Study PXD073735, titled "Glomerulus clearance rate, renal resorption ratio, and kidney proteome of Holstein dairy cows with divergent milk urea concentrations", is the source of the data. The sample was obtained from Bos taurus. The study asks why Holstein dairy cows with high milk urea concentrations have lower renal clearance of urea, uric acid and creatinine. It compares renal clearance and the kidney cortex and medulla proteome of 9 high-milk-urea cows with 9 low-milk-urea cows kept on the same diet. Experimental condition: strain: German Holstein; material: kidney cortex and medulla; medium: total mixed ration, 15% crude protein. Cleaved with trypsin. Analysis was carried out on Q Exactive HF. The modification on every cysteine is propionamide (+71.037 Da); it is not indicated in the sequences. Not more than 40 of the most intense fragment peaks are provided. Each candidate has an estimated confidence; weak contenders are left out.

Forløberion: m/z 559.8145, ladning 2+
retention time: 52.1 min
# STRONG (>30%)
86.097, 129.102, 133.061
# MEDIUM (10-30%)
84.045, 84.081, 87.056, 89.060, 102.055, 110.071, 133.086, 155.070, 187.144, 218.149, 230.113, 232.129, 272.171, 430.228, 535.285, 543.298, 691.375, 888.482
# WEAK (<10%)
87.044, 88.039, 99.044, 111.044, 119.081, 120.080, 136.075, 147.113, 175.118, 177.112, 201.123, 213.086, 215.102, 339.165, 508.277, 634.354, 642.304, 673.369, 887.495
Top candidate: APLAPPGSPVVN, probability 70%
Neutral mass: 1117.614 Da
Marked peaks: immonium L/I at 86.10 | y1 at 133.06 | y2 at 232.13 | int(PPGSPV) at 535.29 | immonium N at 87.06 | b8 at 691.38 | b8-H2O at 673.37 | b10 at 887.50 | y2-NH3 at 215.10 | int(PPGS) at 339.17